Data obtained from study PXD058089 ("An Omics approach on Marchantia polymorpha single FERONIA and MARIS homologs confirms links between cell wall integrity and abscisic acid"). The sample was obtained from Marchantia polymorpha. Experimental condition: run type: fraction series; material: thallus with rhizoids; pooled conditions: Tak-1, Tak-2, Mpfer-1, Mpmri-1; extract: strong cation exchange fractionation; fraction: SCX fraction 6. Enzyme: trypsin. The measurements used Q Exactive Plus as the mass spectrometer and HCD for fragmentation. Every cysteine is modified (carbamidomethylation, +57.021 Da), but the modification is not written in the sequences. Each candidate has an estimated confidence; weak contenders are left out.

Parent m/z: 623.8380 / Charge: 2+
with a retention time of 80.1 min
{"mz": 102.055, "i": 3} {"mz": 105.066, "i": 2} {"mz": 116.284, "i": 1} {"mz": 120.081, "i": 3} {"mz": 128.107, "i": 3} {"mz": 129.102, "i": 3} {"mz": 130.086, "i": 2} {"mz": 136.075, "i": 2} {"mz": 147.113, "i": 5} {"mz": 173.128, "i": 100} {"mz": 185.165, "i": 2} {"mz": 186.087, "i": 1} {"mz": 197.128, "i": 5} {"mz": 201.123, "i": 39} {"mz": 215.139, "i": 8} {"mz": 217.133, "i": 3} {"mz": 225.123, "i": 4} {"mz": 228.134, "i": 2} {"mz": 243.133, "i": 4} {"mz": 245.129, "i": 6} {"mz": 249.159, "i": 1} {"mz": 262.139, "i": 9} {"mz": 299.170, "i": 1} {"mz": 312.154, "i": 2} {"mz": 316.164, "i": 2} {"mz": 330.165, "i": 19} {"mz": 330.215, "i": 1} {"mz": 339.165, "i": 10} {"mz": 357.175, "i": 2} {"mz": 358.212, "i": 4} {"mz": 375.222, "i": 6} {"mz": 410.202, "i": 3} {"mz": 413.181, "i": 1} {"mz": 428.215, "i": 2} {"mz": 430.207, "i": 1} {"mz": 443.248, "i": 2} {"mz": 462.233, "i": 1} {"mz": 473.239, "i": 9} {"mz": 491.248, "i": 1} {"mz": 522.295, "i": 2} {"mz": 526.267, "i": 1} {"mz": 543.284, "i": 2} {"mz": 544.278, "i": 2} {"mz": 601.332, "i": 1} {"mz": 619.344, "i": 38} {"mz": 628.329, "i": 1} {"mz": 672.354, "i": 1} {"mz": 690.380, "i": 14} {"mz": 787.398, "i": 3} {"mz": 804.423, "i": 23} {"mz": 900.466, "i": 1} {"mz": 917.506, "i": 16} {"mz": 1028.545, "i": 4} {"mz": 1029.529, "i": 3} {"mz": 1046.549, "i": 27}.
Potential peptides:
1. SIELNAPFIDK | almost certain
Modified residues: none
Molecular formula: C57H91N13O18
Monoisotopic mass: 1245.6605 Da
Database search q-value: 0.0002
Precursor neutral mass: 1245.661 Da
Order not shown by the fragments: S1-I2
Peak assignments: immonium E at 102.055, immonium F at 120.081, y1-H2O+ at 129.102, y1-NH3+ at 130.086, y1+ at 147.113, a2+ at 173.128, int(NA) at 186.087, b2+ at 201.123, int(IE-CO) at 215.139, int(PF-CO) at 217.133, int(IE-H2O) at 225.123, int(LN) at 228.134, int(IE) at 243.133, int(PF) at 245.129, y2+ at 262.139, int(LNA) at 299.170, b3-H2O+ at 312.154, int(APF) at 316.164, b3+ at 330.165, int(ELN-H2O) at 339.165, int(ELN) at 357.175, int(PFI) at 358.212, y3+ at 375.222, int(ELNA) at 428.215, int(NAPF) at 430.207, b4+ at 443.248, int(PFID) at 473.239, y4+ at 522.295, y5-H2O+ at 601.332, y5+ at 619.344, b6+ at 628.329, y6+ at 690.380, y7-NH3+ at 787.398, y7+ at 804.423, y8+ at 917.506, y9-H2O+ at 1028.545, y9-NH3+ at 1029.529, y9+ at 1046.549